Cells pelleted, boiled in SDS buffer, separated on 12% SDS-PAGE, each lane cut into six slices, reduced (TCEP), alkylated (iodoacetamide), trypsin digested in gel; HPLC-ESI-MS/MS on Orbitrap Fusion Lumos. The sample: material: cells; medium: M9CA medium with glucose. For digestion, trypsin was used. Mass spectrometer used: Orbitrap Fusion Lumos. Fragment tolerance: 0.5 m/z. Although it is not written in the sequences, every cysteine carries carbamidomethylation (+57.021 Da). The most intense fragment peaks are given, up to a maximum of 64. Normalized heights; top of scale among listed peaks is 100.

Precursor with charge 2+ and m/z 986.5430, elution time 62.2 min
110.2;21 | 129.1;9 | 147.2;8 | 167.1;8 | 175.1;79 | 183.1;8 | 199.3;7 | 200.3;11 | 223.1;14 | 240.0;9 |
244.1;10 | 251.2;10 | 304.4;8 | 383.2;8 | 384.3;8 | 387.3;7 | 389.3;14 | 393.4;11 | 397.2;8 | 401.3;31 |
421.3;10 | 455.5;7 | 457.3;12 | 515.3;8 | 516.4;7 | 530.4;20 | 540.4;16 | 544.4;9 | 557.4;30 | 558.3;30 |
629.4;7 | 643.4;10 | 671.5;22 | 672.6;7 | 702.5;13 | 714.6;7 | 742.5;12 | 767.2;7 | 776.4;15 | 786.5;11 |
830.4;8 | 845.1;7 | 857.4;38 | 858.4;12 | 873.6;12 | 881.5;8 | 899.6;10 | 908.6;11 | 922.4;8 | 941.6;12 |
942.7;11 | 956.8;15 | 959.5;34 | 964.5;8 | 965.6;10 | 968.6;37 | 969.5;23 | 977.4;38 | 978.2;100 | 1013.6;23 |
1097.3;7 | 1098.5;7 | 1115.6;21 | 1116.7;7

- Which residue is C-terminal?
  It is arginine (R).

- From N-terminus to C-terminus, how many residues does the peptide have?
  Residues: 17.

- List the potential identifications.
  LIGHHIADEQVSDILRR (prob. 99%)

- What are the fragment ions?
  175.1 y1+; 857.4 b8+; 977.4 prec-H2O++; 968.6 y8-H2O+ or b9-H2O+; 557.4 y4+; 671.5 b6+; 1115.6 y9+; 110.2 imm H; 540.4 y4-NH3+ or b5-H2O+; 776.4 y13++; 873.6 y15++; 742.5 b7+; 421.3 b4+; 899.6 b16++; 643.4 a6+; 714.6 a7+; 845.1 y14++; 1116.7 y9+ isotope; 199.3 a2+

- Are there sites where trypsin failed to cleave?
  1 missed: after R16.

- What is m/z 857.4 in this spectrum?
  The peak at m/z 857.4 is assigned to b8+, which represents the first 8 residues (LIGHHIAD), charge 1+.

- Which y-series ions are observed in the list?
  y1, y4, y9, y13, y14 and y15.

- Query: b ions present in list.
  b4, b6, b7, b8 and b16.